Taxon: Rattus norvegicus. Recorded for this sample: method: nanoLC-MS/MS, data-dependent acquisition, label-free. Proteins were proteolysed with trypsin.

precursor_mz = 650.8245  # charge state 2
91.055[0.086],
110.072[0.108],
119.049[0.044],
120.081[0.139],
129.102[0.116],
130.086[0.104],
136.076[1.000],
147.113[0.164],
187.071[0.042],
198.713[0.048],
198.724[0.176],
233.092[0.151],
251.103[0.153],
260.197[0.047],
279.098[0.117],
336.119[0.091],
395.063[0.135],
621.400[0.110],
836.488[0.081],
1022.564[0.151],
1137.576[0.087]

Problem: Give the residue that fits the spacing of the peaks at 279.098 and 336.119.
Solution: gap=57.021; residue=glycine (G); residue mass=57.021

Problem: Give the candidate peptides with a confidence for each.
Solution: YDGENTFTILK
Probability: 0.99

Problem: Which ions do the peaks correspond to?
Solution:
mz,ion
120.081,F immonium
129.102,y1-H2O
130.086,y1-NH3
136.076,Y immonium
147.113,y1
187.071,internal-GE
251.103,a2
260.197,y2
279.098,b2
336.119,b3
621.400,y5
836.488,y7
1137.576,y10

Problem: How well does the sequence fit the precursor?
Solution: The theoretical value, m/z 650.8246, yields a relative error of -0.2 ppm.

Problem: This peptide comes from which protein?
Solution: Alpha-2u globulin (Obp3, Q63213), residues 103 to 113; number of other genes with the same peptide: 2.

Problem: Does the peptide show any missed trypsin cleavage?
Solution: No missed cleavages.